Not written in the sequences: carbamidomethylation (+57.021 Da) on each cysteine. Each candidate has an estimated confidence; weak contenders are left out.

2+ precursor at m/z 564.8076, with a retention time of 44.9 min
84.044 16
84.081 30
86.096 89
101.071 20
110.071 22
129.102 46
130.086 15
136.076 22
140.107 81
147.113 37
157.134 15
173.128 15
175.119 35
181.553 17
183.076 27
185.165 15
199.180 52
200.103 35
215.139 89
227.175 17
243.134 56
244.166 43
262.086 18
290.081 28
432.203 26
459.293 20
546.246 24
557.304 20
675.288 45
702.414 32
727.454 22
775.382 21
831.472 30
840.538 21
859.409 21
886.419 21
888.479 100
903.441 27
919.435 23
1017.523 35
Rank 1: CEIK[Propionyl]VAQPK
Estimated confidence: very low, 35%
Close rivals: none close
Fragment matches: 84.044 = immonium E-H2O, 84.081 = immonium K-NH3, 86.096 = immonium L/I, 101.071 = immonium Q, 129.102 = y1-H2O, 130.086 = y1-NH3, 147.113 = y1, 244.166 = y2, 262.086 = a2, 290.081 = b2

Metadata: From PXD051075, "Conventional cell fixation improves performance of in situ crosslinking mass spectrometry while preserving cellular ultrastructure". The study's record names Escherichia coli and Homo sapiens. Experimental condition: strain: A549; material: cells; treatment: 4% formaldehyde fixation; dose: 1 mM labeling reagent; time: 30 min labeling; medium: Ham's F-12K with 10% FBS. Proteins were subjected to digestion with trypsin. For these measurements the instrument was Orbitrap Eclipse and fragmentation was done by HCD.